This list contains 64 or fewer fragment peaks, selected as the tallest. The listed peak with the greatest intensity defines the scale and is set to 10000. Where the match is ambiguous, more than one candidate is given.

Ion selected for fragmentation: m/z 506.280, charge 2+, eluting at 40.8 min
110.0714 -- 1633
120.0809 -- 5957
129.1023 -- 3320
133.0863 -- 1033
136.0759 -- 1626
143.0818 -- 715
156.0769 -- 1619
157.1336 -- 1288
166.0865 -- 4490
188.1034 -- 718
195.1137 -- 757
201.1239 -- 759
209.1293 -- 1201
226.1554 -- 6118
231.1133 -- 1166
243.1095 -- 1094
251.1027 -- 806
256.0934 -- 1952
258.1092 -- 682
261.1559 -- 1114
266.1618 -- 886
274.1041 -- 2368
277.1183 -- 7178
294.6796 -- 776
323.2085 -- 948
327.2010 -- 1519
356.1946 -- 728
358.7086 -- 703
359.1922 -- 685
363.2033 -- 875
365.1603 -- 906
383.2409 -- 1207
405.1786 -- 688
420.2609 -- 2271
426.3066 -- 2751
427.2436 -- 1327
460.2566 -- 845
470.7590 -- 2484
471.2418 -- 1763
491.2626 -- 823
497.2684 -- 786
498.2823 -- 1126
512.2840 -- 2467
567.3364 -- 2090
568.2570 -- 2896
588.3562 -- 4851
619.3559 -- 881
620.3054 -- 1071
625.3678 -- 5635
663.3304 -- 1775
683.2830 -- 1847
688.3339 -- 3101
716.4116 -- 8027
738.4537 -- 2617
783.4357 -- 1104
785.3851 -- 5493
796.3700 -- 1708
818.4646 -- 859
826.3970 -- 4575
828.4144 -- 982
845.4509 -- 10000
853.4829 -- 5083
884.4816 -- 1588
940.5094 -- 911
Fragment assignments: 110.0714 (imm. H); 129.1023 (y1-18); 256.0934 (b3-18); 266.1618 (y2-18); 274.1041 (b3); 383.2409 (y3); 427.2436 (y7^2); 470.7590 (y8^2); 497.2684 (parent-18^2); 512.2840 (y4); 625.3678 (y5); 738.4537 (y6); 853.4829 (y7); 940.5094 (y8)
Leading candidate: ASDLLEVHK
Confidence: 99%
Mods: none
Chemical formula: C44H74N12O15
Monoisotopic mass: 1010.5397 Da
Bond coverage: 6 of 8
Likely co-fragmented peptide: KPPPPAQEF/2 at m/z 505.77, with 166.0865 (y1); 226.1554 (b2); 323.2085 (b3); 420.2609 (b4); 588.3562 (b6); 688.3339 (y6); 716.4116 (b7); 785.3851 (y7); 845.4509 (b8)

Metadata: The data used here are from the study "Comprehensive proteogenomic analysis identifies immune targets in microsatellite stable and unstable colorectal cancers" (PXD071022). Sample from Homo sapiens. Conditions of this sample: material: primary tumor tissue (colon); clinical group: gastrointestinal stromal tumor; extract: HLA class I peptides (W6/32 immunoprecipitation). Digestion protocol: none (no protease). The instrument was Orbitrap Ascend.